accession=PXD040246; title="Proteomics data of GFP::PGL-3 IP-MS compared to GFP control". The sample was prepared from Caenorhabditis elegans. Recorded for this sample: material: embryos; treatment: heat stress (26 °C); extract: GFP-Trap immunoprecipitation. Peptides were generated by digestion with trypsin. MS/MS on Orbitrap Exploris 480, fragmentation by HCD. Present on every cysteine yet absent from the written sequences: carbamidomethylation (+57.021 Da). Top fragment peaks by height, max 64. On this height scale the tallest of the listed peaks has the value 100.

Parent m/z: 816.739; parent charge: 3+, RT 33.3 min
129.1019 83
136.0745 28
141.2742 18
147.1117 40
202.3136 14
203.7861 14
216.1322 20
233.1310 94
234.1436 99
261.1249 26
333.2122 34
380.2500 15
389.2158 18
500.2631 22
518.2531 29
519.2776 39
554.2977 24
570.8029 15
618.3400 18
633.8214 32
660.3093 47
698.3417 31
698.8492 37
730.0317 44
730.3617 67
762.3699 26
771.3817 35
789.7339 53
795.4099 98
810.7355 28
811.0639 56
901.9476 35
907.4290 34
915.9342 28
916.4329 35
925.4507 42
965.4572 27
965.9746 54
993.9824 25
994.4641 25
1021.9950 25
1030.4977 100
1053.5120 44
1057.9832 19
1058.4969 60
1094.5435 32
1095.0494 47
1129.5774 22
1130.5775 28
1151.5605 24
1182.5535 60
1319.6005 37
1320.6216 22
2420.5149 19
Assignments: y1 +K at 147.1117, y2 +S at 234.1436, y3 +V at 333.2122, y5 +GE at 519.2776, y6 +V at 618.3400, y9 +GSY at 925.4507, y10 +Q at 1053.5120, y11 +E at 1182.5535, y12 +H at 1319.6005, y12++ at 660.3093, y17++ at 965.9746, y18++ +E at 1030.4977, y19++ +K at 1094.5435, y19+++ at 730.0317, b2 +M(+15.99)L at 261.1249, b3 +K at 389.2158, b9 at 1129.5774, b10++ +H at 633.8214, b11++ +E at 698.3417, b12++ +Q at 762.3699, b15++ +GSY at 915.9342, b16++ +V at 965.4572, b17++ +G at 993.9824, b18++ +E at 1058.4969, b20++ +VS at 1151.5605, y1-H2O at 129.1019, y2-H2O at 216.1322, y10-H2O++ at 518.2531, y18-NH3++ at 1021.9950, b4-H2O at 500.2631, b15-NH3++ at 907.4290, a2 at 233.1310, parent-H2O+++ at 810.7355, parent-NH3+++ at 811.0639, imm. Y at 136.0745, b11++ 13C at 698.8492, y19+++ 13C at 730.3617, b15++ 13C at 916.4329, y19++ 13C at 1095.0494, b9 13C at 1130.5775
Rank 1: M(+15.99)LKEELQQLHEQGSYVGEVSK, almost certain
PTMs: oxidation on M1
Chemical formula: C105H170N28O37S
Monoisotopic mass: 2447.2002 Da
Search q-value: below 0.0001
Organism: Caenorhabditis elegans
Neutral mass: 2447.195 Da